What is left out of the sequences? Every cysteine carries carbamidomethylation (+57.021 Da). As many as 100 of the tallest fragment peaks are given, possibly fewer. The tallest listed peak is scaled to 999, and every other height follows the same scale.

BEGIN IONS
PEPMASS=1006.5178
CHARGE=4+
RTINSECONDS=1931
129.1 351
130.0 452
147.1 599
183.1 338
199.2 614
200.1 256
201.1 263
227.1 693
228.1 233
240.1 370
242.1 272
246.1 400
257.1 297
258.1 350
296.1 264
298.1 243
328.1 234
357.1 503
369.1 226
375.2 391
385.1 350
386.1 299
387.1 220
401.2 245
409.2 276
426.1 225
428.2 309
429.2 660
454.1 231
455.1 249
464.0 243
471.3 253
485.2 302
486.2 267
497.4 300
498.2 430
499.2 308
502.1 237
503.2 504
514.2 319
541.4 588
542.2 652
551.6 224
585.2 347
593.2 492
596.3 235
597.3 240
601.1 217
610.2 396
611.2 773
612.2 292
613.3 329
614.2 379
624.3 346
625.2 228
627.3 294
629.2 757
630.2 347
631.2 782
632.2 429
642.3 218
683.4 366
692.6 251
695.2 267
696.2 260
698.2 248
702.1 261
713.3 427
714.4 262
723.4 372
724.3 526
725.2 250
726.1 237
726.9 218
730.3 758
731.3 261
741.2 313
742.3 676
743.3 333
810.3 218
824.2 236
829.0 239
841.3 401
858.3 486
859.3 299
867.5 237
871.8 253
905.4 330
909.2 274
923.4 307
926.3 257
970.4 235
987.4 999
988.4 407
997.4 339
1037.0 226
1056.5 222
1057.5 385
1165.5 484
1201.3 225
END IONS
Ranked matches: {"ILSDISLPATSAITVQQAQQEQLQEEDVEQVQQEVK": 0.90}
Modifications: none | Formula: C171H284N46O65 | Calculated mass: 4022.0332 Da | Error: +2.2 ppm | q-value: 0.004 | Source protein: Centrosome-associated zinc finger protein Cp190 (Cp190, Q24478) | Residues: 633-668 | Order not fixed by the main ion series: S3-D4, P8-A18, Q19-V28
Fragment annotation: y1 (147.1), a2 (199.2), b2 (227.1), y2 (246.1), b3-H2O (296.1), y3 (375.2), a4 (401.2), b4 (429.2), y4 (503.2), b5 (542.2), b6-H2O (611.2), b6-H2O isotope (612.2), b6 (629.2), b6 isotope (630.2), y5 (631.2), y5 isotope (632.2), b7-H2O (724.3), b7-H2O isotope (725.2), y6 (730.3), y6 isotope (731.3), b7 (742.3), b7 isotope (743.3), y7 (858.3), y7 isotope (859.3), b18++ (905.4), y8-NH3 (970.4), y8 (987.4), y8 isotope (988.4)

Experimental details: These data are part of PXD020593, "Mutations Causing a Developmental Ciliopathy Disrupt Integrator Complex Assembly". Species in the dataset: Drosophila melanogaster and Homo sapiens. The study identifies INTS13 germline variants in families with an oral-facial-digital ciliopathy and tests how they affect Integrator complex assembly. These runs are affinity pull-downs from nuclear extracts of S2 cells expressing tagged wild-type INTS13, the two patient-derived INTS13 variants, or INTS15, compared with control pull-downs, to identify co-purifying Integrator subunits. Sample conditions: strain: S2. Peptides were produced with trypsin as the protease. For these measurements the instrument was Orbitrap Fusion. MS2 resolution: low (0.5 m/z tolerance).